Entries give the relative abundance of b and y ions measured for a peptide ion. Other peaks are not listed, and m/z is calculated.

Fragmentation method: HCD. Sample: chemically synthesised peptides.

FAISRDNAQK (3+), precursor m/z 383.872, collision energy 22
1. (147.113, 40) <y1>
2. (219.113, 140) <b2>
3. (409.709, 160) <y7++>
4. (460.251, 10) <y4>
5. (466.251, 999) <y8++>
6. (501.770, 719) <y9++>
7. (818.411, 10) <y7>

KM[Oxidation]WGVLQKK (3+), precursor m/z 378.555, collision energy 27
1. (147.113, 698) <y1>
2. (258.679, 508) <y4++>
3. (275.208, 333) <y2>
4. (403.266, 444) <y3>
5. (429.763, 95) <y7++>
6. (503.281, 317) <y8++>
7. (516.350, 999) <y4>
8. (519.238, 555) <b4>
9. (618.307, 397) <b5>
10. (672.440, 127) <y6>

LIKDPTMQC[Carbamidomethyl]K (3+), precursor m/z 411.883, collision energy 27
1. (147.113, 400) <y1>
2. (227.175, 170) <b2>
3. (235.652, 60) <b4++>
4. (283.625, 70) <y4++>
5. (284.179, 20) <b5++>
6. (307.143, 450) <y2>
7. (334.703, 50) <b6++>
8. (355.270, 20) <b3>
9. (382.675, 180) <y6++>
10. (400.223, 20) <b7++>
11. (435.202, 300) <y3>
12. (470.297, 280) <b4>
13. (504.236, 869) <y8++>
14. (560.778, 519) <y9++>
15. (566.242, 999) <y4>
16. (567.350, 80) <b5>
17. (667.290, 180) <y5>
18. (668.398, 130) <b6>
19. (764.343, 809) <y6>
20. (879.370, 509) <y7>
21. (1007.465, 30) <y8>

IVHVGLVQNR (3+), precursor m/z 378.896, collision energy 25
1. (175.119, 70) <y1>
2. (209.114, 30) <y3++>
3. (213.160, 10) <b2>
4. (253.658, 20) <b5++>
5. (258.648, 70) <y4++>
6. (289.162, 220) <y2>
7. (350.219, 120) <b3>
8. (417.220, 999) <y3>
9. (449.287, 50) <b4>
10. (461.764, 80) <y8++>
11. (506.309, 340) <b5>
12. (511.299, 80) <y9++>
13. (516.289, 220) <y4>
14. (619.393, 490) <b6>
15. (629.373, 20) <y5>
16. (686.394, 80) <y6>
17. (718.461, 40) <b7>
18. (785.463, 60) <y7>

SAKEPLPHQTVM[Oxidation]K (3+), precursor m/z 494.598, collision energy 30
1. (147.113, 210) <y1>
2. (159.076, 260) <b2>
3. (257.137, 30) <b5++>
4. (287.171, 170) <b3>
5. (294.148, 210) <y2>
6. (362.205, 50) <b7++>
7. (380.195, 170) <y6++>
8. (393.217, 50) <y3>
9. (416.214, 589) <b4>
10. (428.721, 999) <y7++>
11. (430.735, 90) <b8++>
12. (485.263, 70) <y8++>
13. (494.264, 280) <y4>
14. (494.764, 140) <b9++>
15. (513.267, 170) <b5>
16. (533.789, 739) <y9++>
17. (545.288, 190) <b10++>
18. (594.822, 110) <b11++>
19. (598.311, 160) <y10++>
20. (622.323, 250) <y5>
21. (626.351, 370) <b6>
22. (662.358, 390) <y11++>
23. (668.340, 20) <b12++>
24. (697.877, 20) <y12++>
25. (723.404, 70) <b7>
26. (759.382, 240) <y6>
27. (856.435, 579) <y7>
28. (860.462, 20) <b8>
29. (969.519, 30) <y8>
30. (1066.571, 90) <y9>

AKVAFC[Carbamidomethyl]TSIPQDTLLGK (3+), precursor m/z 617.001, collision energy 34
1. (147.113, 50) <y1>
2. (200.139, 60) <b2>
3. (204.134, 140) <y2>
4. (299.208, 30) <b3>
5. (317.218, 80) <y3>
6. (339.176, 20) <b6++>
7. (370.245, 40) <b4>
8. (430.302, 40) <y4>
9. (436.248, 759) <y8++>
10. (517.313, 80) <b5>
11. (531.350, 80) <y5>
12. (646.377, 190) <y6>
13. (677.344, 60) <b6>
14. (774.436, 170) <y7>
15. (778.392, 40) <b7>
16. (865.424, 210) <b8>
17. (871.488, 999) <y8>
18. (978.508, 80) <b9>
19. (984.572, 30) <y9>
20. (1071.604, 10) <y10>

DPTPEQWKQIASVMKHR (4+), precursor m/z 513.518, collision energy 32
1. (156.593, 20) <y2++>
2. (175.119, 190) <y1>
3. (213.087, 180) <b2>
4. (312.178, 140) <y2>
5. (314.135, 160) <b3>
6. (335.694, 30) <y5++>
7. (379.211, 70) <y6++>
8. (399.901, 30) <y10+++>
9. (414.729, 70) <y7++>
10. (440.273, 140) <y3>
11. (461.927, 80) <y11+++>
12. (471.271, 70) <y8++>
13. (504.614, 30) <y12+++>
14. (535.300, 120) <y9++>
15. (547.628, 70) <y13+++>
16. (571.313, 240) <y4>
17. (579.979, 999) <y14+++>
18. (599.348, 90) <y10++>
19. (613.661, 270) <y15+++>
20. (670.382, 80) <y5>
21. (692.388, 60) <y11++>
22. (756.417, 70) <y12++>
23. (757.414, 180) <y6>
24. (820.938, 50) <y13++>
25. (828.451, 120) <y7>
26. (869.464, 80) <y14++>
27. (941.535, 20) <y8>
28. (1069.594, 20) <y9>

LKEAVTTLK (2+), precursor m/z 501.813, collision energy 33
1. (147.113, 240) <y1>
2. (242.186, 200) <b2>
3. (260.197, 130) <y2>
4. (361.245, 150) <y3>
5. (371.229, 130) <b3>
6. (442.266, 20) <b4>
7. (445.271, 450) <y8++>
8. (462.292, 230) <y4>
9. (541.334, 20) <b5>
10. (561.361, 110) <y5>
11. (632.398, 340) <y6>
12. (642.382, 20) <b6>
13. (743.430, 190) <b7>
14. (761.440, 999) <y7>
15. (856.514, 10) <b8>
16. (889.535, 110) <y8>

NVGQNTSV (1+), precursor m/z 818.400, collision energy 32
1. (205.118, 80) <y2>
2. (214.119, 999) <b2>
3. (271.140, 240) <b3>
4. (306.166, 40) <y3>
5. (399.199, 360) <b4>
6. (420.209, 130) <y4>
7. (513.242, 240) <b5>
8. (548.267, 70) <y5>
9. (605.289, 70) <y6>
10. (614.289, 180) <b6>
11. (701.321, 50) <b7>
12. (704.357, 60) <y7>

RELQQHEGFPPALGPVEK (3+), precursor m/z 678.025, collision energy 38
1. (147.113, 400) <y1>
2. (276.155, 210) <y2>
3. (286.151, 60) <b2>
4. (375.224, 70) <y3>
5. (396.709, 480) <b6++>
6. (399.235, 80) <b3>
7. (405.740, 90) <y8++>
8. (454.266, 230) <y9++>
9. (461.230, 490) <b7++>
10. (472.277, 290) <y4>
11. (489.741, 879) <b8++>
12. (527.294, 320) <b4>
13. (529.298, 450) <y5>
14. (563.275, 529) <b9++>
15. (611.802, 290) <b10++>
16. (642.382, 200) <y6>
17. (655.352, 999) <b5>
18. (660.328, 100) <b11++>
19. (695.847, 200) <b12++>
20. (713.419, 140) <y7>
21. (753.391, 50) <y14++>
22. (792.411, 220) <b6>
23. (810.472, 390) <y8>
24. (907.525, 569) <y9>
25. (921.454, 80) <b7>
26. (978.475, 160) <b8>
27. (1125.544, 310) <b9>